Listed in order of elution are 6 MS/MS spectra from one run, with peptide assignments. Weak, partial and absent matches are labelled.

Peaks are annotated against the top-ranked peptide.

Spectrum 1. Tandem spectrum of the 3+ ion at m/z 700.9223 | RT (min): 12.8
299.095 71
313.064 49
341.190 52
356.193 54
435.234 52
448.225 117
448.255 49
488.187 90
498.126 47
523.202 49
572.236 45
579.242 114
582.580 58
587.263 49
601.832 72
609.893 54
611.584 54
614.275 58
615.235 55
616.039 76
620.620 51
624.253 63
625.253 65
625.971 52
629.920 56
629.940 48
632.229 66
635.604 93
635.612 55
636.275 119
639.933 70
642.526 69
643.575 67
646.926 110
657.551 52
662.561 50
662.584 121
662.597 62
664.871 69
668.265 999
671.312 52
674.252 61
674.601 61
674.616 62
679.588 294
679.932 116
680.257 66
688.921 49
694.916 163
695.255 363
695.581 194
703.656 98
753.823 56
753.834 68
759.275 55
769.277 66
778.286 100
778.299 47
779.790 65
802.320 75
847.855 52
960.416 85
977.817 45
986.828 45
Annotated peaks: b4-H3PO4 (299.095); y4 (448.225); b9²⁺ (488.187); b5 (498.126); b11-H3PO4²⁺ (579.242); y11²⁺ (632.229); y17³⁺ (643.575); y18³⁺ (662.584); parent-H3PO4³⁺ (668.265); parent-CH4SO³⁺ (679.588); parent-H2O³⁺ (694.916); parent-NH3³⁺ (695.255); y7 (759.275); b15-H3PO4²⁺ (778.286); y14²⁺ (802.320); b18²⁺ (977.817)
First choice: DGS(ph)GTPSRHS(ph)LSGSS(ph)PGM(ox)K
P(correct): 0.15
Other contenders: DGSGT(ph)PSRHS(ph)LSGSS(ph)PGM(ox)K (0.10); DGS(ph)GTPSRHSLS(ph)GSS(ph)PGM(ox)K (0.05); DGSGT(ph)PSRHSLS(ph)GSS(ph)PGM(ox)K (0.05)
Too few site-determining ions to place the modification firmly.
Precursor neutral mass: 2099.745 Da

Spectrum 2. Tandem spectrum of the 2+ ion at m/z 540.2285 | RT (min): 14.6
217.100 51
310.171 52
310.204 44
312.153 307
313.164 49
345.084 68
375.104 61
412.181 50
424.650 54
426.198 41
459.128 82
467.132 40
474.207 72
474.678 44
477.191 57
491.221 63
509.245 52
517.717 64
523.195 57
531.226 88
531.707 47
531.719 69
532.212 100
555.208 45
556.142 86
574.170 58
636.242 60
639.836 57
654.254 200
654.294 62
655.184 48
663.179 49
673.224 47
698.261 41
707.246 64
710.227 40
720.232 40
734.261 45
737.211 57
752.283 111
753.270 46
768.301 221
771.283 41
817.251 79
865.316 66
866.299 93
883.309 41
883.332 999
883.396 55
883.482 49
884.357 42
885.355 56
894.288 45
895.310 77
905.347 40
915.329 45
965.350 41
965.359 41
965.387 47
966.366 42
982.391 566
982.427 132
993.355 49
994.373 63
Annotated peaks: y2 (310.171); b3 (312.153); int. TY(ph) (345.084); b4 (426.198); int. NTY(ph) (459.128); b5-H2O (509.245); parent-H2O²⁺ (531.226); parent-NH3²⁺ (531.707); y4-H2O (636.242); y4 (654.254); y5 (768.301); y6-H2O (865.316); y6-NH3 (866.299); y6 (883.332); b7-H2O (915.329); y7-NH3 (965.359); y7-NH3 M+1 (966.366); y7 (982.391)
First choice: PVDNTY(ph)YK
P(correct): 0.80
Other contenders: PVDNTYY(ph)K (0.20)
Too few site-determining ions to place the modification firmly.
Precursor neutral mass: 1078.442 Da

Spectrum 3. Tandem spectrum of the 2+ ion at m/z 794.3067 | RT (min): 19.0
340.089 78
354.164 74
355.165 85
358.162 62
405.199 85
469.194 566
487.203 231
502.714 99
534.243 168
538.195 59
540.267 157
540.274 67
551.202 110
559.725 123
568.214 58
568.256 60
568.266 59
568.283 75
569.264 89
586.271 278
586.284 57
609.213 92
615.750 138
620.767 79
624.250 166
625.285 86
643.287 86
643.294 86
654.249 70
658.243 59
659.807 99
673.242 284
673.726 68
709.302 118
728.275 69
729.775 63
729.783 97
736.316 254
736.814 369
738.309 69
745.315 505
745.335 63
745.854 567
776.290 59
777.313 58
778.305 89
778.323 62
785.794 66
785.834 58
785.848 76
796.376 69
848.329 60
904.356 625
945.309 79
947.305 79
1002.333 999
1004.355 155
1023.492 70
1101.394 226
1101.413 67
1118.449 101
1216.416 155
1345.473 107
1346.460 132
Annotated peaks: b3-H2O (354.164); int. IED (358.162); y3 (405.199); b4-H2O (469.194); b4 (487.203); y4 (534.243); y9²⁺ (551.202); y10-H3PO4²⁺ (559.725); b5-H2O (568.266); b5 (586.271); y11-H3PO4²⁺ (624.250); b6-H2O (625.285); b6 (643.294); y11²⁺ (673.242); y12²⁺ (729.783); parent-H3PO4²⁺ (745.315); y6 (778.305); parent-NH3²⁺ (785.794); y8-H3PO4 (904.356); y7 (945.309); y8 (1002.333); y9 (1101.394); y10-H3PO4 (1118.449); y10 (1216.416); y11 (1345.473)
First choice: EIEDVGS(ph)DEEEEK
P(correct): 0.99
Elemental formula: C60H95N14O34P; Backbone bonds with an ion: 9 of 12; Precursor neutral mass: 1586.599 Da

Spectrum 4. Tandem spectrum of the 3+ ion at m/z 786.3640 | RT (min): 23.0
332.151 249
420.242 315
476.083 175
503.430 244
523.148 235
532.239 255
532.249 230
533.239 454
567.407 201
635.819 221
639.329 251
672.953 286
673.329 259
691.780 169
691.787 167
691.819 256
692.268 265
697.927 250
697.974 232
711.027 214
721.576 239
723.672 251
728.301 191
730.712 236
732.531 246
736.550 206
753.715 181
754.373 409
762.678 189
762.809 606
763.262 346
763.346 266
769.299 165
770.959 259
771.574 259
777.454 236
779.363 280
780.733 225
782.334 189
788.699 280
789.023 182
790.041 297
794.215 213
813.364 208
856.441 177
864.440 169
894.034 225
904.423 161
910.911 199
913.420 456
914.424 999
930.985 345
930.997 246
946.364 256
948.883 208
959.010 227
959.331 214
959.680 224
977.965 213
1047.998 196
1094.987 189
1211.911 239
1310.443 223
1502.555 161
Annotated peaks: y4 (420.242); b5 (532.239); y12²⁺ (691.819); y21³⁺ (762.678); y17-H3PO4²⁺ (864.440); y17-H2O²⁺ (904.423); y17²⁺ (913.420); y20²⁺ (1094.987)
First choice: APFSEPGTTSTQRPSS(ph)PETATK
P(correct): 0.45
Other contenders: APFSEPGTTSTQRPS(ph)SPETATK (0.10)
Too few site-determining ions to place the modification firmly.
Precursor neutral mass: 2356.070 Da

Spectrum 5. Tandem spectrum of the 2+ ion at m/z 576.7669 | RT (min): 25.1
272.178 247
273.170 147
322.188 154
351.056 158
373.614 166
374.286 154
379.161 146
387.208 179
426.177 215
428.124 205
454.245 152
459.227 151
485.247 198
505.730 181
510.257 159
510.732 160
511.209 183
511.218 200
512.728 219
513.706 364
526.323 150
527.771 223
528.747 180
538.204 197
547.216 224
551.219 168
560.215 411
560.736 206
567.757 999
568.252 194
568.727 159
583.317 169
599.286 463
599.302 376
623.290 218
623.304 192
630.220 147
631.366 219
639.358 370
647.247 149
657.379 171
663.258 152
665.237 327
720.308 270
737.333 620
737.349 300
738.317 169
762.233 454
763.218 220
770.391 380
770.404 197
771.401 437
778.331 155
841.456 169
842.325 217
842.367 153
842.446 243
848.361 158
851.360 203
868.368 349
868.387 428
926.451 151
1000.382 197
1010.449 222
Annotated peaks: y7-NH3²⁺ (426.177); y9²⁺ (505.730); parent-H3PO4²⁺ (527.771); parent-H2O²⁺ (567.757); parent-NH3²⁺ (568.252); y5 (623.290); y6-H3PO4 (639.358); y6-NH3 (720.308); y6 (737.333); y7-H3PO4 (770.404); y7 (868.368); y9 (1010.449)
First choice: AAAAMNLAS(ph)PR
P(correct): 0.70
Precursor neutral mass: 1151.519 Da

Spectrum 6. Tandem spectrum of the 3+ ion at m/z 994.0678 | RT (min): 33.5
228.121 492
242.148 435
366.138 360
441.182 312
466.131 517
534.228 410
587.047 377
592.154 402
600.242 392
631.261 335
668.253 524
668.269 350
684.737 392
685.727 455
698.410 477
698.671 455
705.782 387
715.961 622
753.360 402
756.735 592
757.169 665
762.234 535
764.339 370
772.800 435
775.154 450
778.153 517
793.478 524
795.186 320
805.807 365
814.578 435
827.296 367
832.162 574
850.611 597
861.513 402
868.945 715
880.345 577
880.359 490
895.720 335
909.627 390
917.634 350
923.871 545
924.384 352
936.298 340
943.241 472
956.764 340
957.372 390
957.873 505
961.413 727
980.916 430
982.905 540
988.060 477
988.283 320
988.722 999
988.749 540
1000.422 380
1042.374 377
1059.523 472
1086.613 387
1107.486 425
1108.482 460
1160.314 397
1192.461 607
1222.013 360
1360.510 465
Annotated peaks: no ion series assigned
First choice: not identified
Precursor neutral mass: 2979.182 Da

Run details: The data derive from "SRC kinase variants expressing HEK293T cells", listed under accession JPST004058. Derived from Homo sapiens. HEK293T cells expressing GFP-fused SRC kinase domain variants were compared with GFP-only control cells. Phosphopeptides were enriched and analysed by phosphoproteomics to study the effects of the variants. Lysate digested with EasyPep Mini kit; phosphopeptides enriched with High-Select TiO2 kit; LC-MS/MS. The sample: strain: HEK293T; material: cell lysate; extract: TiO2 phosphopeptide enrichment. Proteins were digested with trypsin.